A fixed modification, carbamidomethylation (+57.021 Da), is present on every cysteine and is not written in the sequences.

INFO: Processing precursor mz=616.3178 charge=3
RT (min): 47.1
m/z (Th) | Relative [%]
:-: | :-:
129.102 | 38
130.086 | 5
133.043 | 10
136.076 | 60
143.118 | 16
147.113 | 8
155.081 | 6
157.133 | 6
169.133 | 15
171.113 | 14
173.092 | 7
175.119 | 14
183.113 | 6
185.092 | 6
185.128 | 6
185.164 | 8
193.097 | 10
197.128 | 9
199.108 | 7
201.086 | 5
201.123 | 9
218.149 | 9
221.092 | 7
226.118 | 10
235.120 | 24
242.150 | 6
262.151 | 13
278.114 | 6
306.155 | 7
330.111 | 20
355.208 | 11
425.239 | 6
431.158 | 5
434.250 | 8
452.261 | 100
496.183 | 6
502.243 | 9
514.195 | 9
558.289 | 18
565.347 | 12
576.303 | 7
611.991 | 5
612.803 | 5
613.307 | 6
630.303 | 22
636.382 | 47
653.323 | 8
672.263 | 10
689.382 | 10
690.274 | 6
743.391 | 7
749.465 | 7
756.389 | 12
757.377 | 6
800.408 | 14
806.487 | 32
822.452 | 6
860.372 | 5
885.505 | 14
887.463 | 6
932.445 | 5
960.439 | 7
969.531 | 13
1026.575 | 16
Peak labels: {"129.102": "y1-H2O", "130.086": "y1-NH3", "136.076": "imm(Y)", "143.118": "internal-GI-CO", "147.113": "y1", "157.133": "internal-IA-CO", "171.113": "internal-GI", "173.092": "a2", "185.128": "internal-IA", "193.097": "internal-GY-CO", "201.086": "b2", "201.123": "y2-NH3", "218.149": "y2", "221.092": "internal-GY", "235.120": "internal-PH", "242.150": "internal-GIA", "278.114": "internal-GYG", "306.155": "internal-PHA", "330.111": "b3-H2O", "355.208": "y3", "431.158": "b4-H2O", "434.250": "y4-H2O", "452.261": "y4", "565.347": "y5", "636.382": "y6", "690.274": "b7-H2O", "749.465": "y7", "806.487": "y8", "1026.575": "y10"}
Best match: EAM(ox)TTTGIGYGIAIPHAK
P(correct): 0.99
Close rivals: nothing close
Modified residues: oxidation on M3; Theoretical neutral mass: 1845.9295 Da; Share of listed intensity explained: 61%; Bonds covered: 10 of 17; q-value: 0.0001; Residues the ladder does not order: E1-A2, M3-I8, G9-Y10

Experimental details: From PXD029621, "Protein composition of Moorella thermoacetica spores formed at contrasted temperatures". The sample under study is from Moorella thermoacetica ATCC 39073. Spores lysed by bead beating, proteins given a short SDS-PAGE migration and in-gel trypsin digestion; nanoLC C18 75-min gradient on a Q Exactive Plus, data-dependent HCD, label-free spectral counting. Conditions of this sample: strain: ATCC 39073; material: spores; treatment: sporulation at 55 °C; medium: meat liver agar; extract: total spore protein extract. The digest was prepared with trypsin. Instrument: Exactive Plus, HCD.